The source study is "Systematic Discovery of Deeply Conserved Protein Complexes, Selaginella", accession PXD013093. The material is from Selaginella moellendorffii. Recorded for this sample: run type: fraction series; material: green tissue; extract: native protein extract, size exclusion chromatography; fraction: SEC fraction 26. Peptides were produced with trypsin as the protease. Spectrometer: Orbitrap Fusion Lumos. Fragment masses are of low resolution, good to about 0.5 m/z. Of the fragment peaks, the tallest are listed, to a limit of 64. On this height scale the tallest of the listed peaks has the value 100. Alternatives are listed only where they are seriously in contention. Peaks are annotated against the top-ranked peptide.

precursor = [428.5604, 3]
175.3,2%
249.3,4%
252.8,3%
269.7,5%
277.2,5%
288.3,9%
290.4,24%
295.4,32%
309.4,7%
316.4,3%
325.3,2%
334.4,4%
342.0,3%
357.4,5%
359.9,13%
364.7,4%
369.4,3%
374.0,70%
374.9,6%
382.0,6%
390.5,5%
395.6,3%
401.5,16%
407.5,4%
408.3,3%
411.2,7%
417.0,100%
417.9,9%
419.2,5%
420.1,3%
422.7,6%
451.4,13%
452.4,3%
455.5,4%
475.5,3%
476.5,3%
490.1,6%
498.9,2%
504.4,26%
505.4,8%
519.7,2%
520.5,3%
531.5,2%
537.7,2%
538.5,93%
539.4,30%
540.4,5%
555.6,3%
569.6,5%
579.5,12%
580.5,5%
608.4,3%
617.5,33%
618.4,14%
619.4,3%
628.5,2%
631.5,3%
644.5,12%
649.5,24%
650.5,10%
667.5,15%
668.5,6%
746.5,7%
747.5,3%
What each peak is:
y1: 175.3
y2: 288.3
y5++: 334.4
b3: 357.4
b6++: 374.0
y3: 451.4
y3 iso1: 452.4
b8++: 498.9
b4: 504.4
b4 iso1: 505.4
y4: 538.5
y4 iso1: 539.4
b5: 617.5
b5 iso1: 618.4
y5-H2O: 649.5
y5-H2O iso1: 650.5
y5: 667.5
y5 iso1: 668.5
b6: 746.5
b6 iso1: 747.5
Likeliest peptide: KVEM(ox)IESYLR 0.99
Modified residues: oxidation on M4
Formula: C56H94N14O18S
Matched intensity: 51%
Backbone bonds with an ion: 7 of 9
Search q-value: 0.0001
Observed mass: 1282.659 Da